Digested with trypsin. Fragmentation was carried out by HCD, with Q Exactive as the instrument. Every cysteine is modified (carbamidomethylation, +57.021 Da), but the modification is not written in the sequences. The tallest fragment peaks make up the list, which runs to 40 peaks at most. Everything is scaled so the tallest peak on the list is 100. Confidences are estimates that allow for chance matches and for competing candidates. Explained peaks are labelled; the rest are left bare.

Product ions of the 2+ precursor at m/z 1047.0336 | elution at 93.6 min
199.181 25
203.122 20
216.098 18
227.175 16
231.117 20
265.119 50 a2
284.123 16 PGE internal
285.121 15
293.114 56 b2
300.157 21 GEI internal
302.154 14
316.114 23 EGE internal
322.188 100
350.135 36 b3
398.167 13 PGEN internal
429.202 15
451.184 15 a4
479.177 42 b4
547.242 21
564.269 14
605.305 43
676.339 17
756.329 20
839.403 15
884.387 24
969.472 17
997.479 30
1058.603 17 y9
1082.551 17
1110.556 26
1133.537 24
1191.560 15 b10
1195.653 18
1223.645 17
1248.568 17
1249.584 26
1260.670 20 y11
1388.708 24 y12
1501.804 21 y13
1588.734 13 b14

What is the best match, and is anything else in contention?
YEGEIIQSDRPGENILLF
Probability correct: 0.99